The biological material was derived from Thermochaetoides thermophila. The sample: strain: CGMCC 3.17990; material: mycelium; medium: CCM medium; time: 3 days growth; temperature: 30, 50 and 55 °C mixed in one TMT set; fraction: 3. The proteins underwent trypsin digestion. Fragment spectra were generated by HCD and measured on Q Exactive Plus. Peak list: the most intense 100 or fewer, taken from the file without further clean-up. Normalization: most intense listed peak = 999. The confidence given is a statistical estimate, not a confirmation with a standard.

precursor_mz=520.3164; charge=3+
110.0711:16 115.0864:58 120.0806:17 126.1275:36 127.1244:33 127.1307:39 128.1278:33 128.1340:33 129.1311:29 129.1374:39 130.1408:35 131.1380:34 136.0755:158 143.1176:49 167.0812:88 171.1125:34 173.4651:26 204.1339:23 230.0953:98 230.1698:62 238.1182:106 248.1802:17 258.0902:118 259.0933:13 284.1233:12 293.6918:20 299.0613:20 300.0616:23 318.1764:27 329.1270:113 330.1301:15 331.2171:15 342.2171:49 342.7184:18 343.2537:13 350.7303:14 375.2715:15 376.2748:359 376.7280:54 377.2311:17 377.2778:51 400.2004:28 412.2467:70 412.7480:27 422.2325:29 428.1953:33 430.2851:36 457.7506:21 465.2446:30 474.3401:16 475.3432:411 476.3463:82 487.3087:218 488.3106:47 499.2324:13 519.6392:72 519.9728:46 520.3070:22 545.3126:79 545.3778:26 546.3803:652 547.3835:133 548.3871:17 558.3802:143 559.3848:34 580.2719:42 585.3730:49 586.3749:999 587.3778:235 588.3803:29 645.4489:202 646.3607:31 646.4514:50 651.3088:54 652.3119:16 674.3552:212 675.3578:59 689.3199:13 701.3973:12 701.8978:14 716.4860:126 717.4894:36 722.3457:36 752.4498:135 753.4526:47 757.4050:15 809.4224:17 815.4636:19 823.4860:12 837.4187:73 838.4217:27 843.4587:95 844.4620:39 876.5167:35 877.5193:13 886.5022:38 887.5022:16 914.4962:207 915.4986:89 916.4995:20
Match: [TMT6plex]-TVGVPC[Carbamidomethyl]AVAVK[TMT6plex]
P(correct): 99%
Not ruled out: none found
PTMs: a TMT 6/10/11-plex tag on the N-terminus, carbamidomethylation on C6 and a TMT 6/10/11-plex tag on K11; Chemical formula: C64[13C]8H125N15[15N]2O18S; Theoretical neutral mass: 1557.9318 Da; Error: -2.9 ppm; Intensity explained: 71%; Bonds covered: 10 of 10; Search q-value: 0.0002; From protein: Saccharopine dehydrogenase [NADP(+), L-glutamate-forming] (CTHT_0065790, G0SGC1)
Peaks accounted for: 126.1275 [tag reporter], 127.1244 [tag reporter], 127.1307 [tag reporter], 128.1278 [tag reporter], 128.1340 [tag reporter], 129.1311 [tag reporter], 129.1374 [tag reporter], 130.1408 [tag reporter], 131.1380 [tag reporter], 143.1176 [internal AV-CO], 171.1125 [internal AV], 230.0953 [internal PC[Carbamidomethyl]-CO], 230.1698 [intact tag], 258.0902 [internal PC[Carbamidomethyl]], 259.0933 [internal PC[Carbamidomethyl] isotope], 329.1270 [internal PC[Carbamidomethyl]A], 330.1301 [internal PC[Carbamidomethyl]A isotope], 331.2171 [b1], 376.2748 [y1], 377.2778 [y1 isotope], 428.1953 [internal VPC[Carbamidomethyl]A], 430.2851 [b2], 475.3432 [y2], 476.3463 [y2 isotope], 487.3087 [b3], 488.3106 [b3 isotope], 499.2324 [internal PC[Carbamidomethyl]AVA], 546.3803 [y3], 547.3835 [y3 isotope], 548.3871 [y3 2nd isotope], 558.3802 [a4], 559.3848 [a4 isotope], 586.3749 [b4], 587.3778 [b4 isotope], 588.3803 [b4 2nd isotope], 645.4489 [y4], 646.4514 [y4 isotope], 716.4860 [y5], 717.4894 [y5 isotope], 815.4636 [a6], 843.4587 [b6], 844.4620 [b6 isotope], 876.5167 [y6], 877.5193 [y6 isotope], 886.5022 [a7], 887.5022 [a7 isotope], 914.4962 [b7], 915.4986 [b7 isotope], 916.4995 [b7 2nd isotope]